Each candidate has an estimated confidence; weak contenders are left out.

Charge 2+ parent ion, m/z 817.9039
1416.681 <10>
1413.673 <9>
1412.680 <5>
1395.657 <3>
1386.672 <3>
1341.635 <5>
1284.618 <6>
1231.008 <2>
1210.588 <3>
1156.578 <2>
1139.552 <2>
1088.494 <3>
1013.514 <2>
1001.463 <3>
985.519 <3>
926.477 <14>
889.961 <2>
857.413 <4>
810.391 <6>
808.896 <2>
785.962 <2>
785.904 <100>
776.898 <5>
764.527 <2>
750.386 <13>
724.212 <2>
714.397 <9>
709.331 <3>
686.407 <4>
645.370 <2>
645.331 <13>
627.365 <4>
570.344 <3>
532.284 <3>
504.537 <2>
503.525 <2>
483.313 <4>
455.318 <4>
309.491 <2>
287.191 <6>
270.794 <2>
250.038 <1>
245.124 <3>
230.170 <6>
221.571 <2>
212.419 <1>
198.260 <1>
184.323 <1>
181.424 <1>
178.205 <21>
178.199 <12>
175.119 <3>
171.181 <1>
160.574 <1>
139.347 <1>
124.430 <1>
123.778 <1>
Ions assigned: 785.904 (parent-CH4SO++) | 926.477 (b(8)) | 645.331 (y(6)-CH4SO) | 714.397 (b(6)) | 230.170 (cleaved tag) | 1284.618 (y(13)-CH4SO) | 287.191 (b(1)) | 857.413 (y(8)-CH4SO) | 627.365 (b(5)) | 686.407 (a(6)) | 455.318 (a(3)) | 483.313 (b(3)) | 1088.494 (y(11)-CH4SO) | 1210.588 (b(11)-CH4SO) | 175.119 (y(1)) | 1001.463 (y(10)-CH4SO) | 570.344 (b(4)) | 245.124 (y(2)-NH3) | 709.331 (y(6)) | 985.519 (a(9)) | 1013.514 (b(9)) | 808.896 (parent-H2O++)
Top hit: (tmt)-GPVSGSPDSM(ox)NVSR (prob. 0.99)
Mods: a TMT 6/10/11-plex tag on the N-terminus and oxidation on M10
Molecular formula: C63[13C]4H112N19[15N]O25S
Calculated monoisotopic mass: 1633.7933 Da
Error: -0.0 ppm
Cleavages seen: 8 of 13

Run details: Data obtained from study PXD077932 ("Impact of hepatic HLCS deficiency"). Material from Mus musculus was analysed. Experimental condition: run type: fraction series; material: liver; genotype: Hlcs floxed; time: 24 h fasted; tmt mix: eGFP-injected control and iCre-injected Hlcs liver knockout; fraction: 10. Peptides were produced with trypsin as the protease. Spectra from Orbitrap Fusion Lumos, fragmentation method HCD.